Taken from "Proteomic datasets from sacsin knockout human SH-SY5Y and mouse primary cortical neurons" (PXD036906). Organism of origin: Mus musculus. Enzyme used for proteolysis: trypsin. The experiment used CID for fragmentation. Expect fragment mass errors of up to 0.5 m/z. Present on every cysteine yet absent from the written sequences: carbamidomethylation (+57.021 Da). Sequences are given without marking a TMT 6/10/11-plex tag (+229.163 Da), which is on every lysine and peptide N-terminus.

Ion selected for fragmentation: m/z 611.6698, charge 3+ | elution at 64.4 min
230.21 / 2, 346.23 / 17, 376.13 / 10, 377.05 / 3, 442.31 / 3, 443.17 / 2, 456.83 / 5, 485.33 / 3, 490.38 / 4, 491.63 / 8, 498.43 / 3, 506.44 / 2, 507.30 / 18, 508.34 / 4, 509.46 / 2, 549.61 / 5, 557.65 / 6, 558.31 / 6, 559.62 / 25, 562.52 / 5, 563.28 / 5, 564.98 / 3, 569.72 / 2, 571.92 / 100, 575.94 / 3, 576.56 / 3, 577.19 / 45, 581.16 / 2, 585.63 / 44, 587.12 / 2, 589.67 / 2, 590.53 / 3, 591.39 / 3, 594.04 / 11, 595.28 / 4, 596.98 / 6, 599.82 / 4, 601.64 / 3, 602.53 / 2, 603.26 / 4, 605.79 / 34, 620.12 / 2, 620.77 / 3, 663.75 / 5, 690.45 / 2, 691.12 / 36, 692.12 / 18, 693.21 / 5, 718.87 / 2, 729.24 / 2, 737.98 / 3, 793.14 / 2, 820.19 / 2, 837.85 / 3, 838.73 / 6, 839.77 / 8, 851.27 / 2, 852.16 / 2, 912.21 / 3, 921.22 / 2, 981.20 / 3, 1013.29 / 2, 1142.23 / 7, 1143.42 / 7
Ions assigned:
- y1, 376.13
- y3, 594.04
- y4, 691.12
- y4++, 346.23
- y5, 820.19
- y6, 921.22
- b5, 912.21
- b6, 1013.29
- b7++, 571.92
- b8++, 620.12
- b9++, 663.75
- y3-NH3, 577.19
- b6++ or y2, 507.30
- p-H2O+++, 605.79
- y1 M+1, 377.05
- y4 M+1, 692.12
Best hit: RYSYLTEPSMK (almost certain, 99%)
PTMs: only the fixed ones
Calculated mass: 1831.9908 Da
Error: -1.8 ppm
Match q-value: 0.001
Protein's organism: Mus musculus
Precursor neutral mass: 1831.988 Da